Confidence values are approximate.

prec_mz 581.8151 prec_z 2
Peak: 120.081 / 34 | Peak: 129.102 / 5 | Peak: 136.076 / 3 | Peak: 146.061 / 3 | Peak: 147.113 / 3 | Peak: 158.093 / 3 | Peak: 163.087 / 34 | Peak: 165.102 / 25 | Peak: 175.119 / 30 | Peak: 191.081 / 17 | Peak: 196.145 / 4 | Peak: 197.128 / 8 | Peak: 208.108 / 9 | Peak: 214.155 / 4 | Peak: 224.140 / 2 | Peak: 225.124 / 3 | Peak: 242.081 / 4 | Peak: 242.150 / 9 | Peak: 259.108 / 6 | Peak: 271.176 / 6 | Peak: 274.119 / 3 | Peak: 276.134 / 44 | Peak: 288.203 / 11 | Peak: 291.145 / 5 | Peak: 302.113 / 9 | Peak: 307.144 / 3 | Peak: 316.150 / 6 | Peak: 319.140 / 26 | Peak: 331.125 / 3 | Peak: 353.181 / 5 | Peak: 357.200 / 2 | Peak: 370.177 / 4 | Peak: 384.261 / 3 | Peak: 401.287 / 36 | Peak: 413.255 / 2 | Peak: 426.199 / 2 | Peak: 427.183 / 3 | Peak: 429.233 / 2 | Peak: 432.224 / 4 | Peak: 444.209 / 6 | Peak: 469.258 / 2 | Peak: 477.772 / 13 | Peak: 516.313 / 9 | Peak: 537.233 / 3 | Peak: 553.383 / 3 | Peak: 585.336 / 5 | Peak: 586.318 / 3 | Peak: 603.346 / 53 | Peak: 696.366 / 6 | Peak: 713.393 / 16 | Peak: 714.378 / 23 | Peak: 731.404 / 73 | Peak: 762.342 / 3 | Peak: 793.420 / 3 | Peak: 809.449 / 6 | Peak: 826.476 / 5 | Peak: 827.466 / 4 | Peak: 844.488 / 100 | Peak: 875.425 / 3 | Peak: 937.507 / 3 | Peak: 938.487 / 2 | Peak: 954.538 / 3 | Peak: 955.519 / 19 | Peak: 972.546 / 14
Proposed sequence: [Carbamyl]-FQLQSDLLR
Probability: 99%
PTMs: carbamylation on the N-terminus | Molecular formula: C51H83N15O16 | Calculated monoisotopic mass: 1161.6142 Da | Explained intensity: 78% | Bonds covered: 8 of 8 | From protein: Galactose mutarotase (GALM, Q96C23) | Protein positions: 22-30 | Organism: Homo sapiens | Residues the ladder does not order: none
Annotation:
* 175.119 = y1 +R
* 288.203 = y2 +L
* 401.287 = y3 +L
* 516.313 = y4 +D
* 603.346 = y5 +S
* 731.404 = y6 +Q
* 844.488 = y7 +L
* 972.546 = y8 +Q
* 191.081 = b1 +[Carbamyl]-F
* 319.140 = b2 +Q
* 432.224 = b3 +L
* 762.342 = b6 +QSD
* 875.425 = b7 +L
* 158.093 = y1-NH3
* 271.176 = y2-NH3
* 384.261 = y3-NH3
* 585.336 = y5-H2O
* 586.318 = y5-NH3
* 713.393 = y6-H2O
* 714.378 = y6-NH3
* 357.200 = y6-H2O++
* 826.476 = y7-H2O
* 827.466 = y7-NH3
* 954.538 = y8-H2O
* 955.519 = y8-NH3
* 477.772 = y8-H2O++
* 302.113 = b2-NH3
* 163.087 = a1
* 291.145 = a2
* 214.155 = internal QL-CO
* 242.150 = internal QL
* 316.150 = internal SDL
* 331.125 = internal QSD
* 429.233 = internal SDLL
* 444.209 = internal LQSD
* 120.081 = immonium F

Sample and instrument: The sample is from Homo sapiens. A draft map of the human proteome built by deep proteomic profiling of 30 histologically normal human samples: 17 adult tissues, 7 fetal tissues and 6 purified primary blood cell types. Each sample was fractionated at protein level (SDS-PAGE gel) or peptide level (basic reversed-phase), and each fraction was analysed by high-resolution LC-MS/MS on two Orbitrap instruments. Sample conditions: clinical group: histologically normal; time: adult; material: CD4+ T cells; extract: basic reversed-phase peptide fractionation; method: basic reversed-phase fractionation, LTQ Orbitrap Elite; fraction: 21. Proteins were proteolysed with trypsin. Tandem mass spectra were obtained by HCD.